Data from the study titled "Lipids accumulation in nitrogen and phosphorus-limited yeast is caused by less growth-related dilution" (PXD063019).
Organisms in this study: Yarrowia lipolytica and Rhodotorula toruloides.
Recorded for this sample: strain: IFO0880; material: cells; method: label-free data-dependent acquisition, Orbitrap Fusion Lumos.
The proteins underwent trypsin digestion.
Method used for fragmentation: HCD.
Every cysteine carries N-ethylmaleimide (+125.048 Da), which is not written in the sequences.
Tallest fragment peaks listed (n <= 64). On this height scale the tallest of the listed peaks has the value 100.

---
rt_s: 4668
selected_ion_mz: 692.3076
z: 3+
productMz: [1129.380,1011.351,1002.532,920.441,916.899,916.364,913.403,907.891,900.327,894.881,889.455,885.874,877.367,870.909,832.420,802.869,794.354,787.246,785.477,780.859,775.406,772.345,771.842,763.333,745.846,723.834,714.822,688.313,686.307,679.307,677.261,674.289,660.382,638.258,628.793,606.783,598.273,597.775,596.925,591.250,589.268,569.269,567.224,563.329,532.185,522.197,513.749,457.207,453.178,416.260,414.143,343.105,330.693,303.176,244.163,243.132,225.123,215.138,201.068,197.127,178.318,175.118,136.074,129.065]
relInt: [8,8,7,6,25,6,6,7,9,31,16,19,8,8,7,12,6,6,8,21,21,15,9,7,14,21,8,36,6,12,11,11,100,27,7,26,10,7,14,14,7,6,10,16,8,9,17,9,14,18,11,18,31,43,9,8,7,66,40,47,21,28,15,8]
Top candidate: EICNAYTELNDPFIQR, carrying an aluminium ion in place of three protons (+23.958 Da) at an undetermined site, probable, 90%
Peak labels: immonium Y = 136.074, y1 = 175.118, a2 = 215.138, b2-H2O = 225.123, b2 = 243.132, y2 = 303.176, y5++ = 330.693, internal-CN = 343.105, internal-CNA = 414.143, y3 = 416.260, b3-H2O = 453.178, y7++ = 457.207, y8++ = 513.749, y4 = 563.329, b4-H2O = 567.224, y9-H2O++ = 569.269, y10++ = 628.793, b5-H2O = 638.258, y5 = 660.382, parent-H2O+++ = 686.307, y12++ = 745.846, y13-NH3++ = 794.354, y13++ = 802.869, y14-H2O++ = 907.891, y7 = 913.403, y14++ = 916.899